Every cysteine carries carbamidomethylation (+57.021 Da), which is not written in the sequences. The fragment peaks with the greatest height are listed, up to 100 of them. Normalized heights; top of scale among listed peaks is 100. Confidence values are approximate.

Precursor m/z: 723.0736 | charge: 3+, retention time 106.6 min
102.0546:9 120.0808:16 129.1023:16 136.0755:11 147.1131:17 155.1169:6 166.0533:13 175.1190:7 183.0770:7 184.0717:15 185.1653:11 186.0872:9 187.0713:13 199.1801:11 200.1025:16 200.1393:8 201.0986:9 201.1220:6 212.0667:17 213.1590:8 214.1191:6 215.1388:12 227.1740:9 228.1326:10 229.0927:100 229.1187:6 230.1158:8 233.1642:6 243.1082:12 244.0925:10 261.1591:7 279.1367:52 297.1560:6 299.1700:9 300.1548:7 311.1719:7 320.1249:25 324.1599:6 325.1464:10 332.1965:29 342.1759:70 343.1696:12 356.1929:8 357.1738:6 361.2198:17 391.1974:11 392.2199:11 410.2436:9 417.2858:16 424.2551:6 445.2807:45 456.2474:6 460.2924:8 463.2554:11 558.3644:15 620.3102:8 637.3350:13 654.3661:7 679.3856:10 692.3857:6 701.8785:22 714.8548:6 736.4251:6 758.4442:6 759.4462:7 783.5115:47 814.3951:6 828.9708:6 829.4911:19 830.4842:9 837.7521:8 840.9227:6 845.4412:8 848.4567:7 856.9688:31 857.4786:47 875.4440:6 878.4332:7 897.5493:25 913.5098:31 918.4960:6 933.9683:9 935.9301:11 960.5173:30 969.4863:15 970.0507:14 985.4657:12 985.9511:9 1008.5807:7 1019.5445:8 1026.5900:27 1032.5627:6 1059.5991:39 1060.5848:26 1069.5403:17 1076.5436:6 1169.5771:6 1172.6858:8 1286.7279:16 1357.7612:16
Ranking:
1) NNLLGNALANIVMANGNKVVK (firm, 99%)
Calculated monoisotopic mass: 2166.1943 Da
Error: +2.2 ppm
Share of listed intensity explained: 34%
Cleavages seen: 11 of 20
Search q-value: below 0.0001
Peaks accounted for: 147.1131 = y1, 758.4442 = y7, 829.4911 = y8, 960.5173 = y9, 1059.5991 = y10, 1172.6858 = y11, 1286.7279 = y12, 1357.7612 = y13, 679.3856 = y13 2+, 856.9688 = y17 2+, 913.5098 = y18 2+, 970.0507 = y19 2+, 229.0927 = b2, 342.1759 = b3, 129.1023 = y1-H2O, 848.4567 = y17-NH3 2+, 212.0667 = b2-NH3, 325.1464 = b3-NH3, 201.0986 = a2, 243.1082 = internal GNA, 299.1700 = internal NAL, 356.1929 = internal LGNA

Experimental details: Protease for the digest: trypsin. Precursors were fragmented using HCD; instrument: Orbitrap Exploris 480.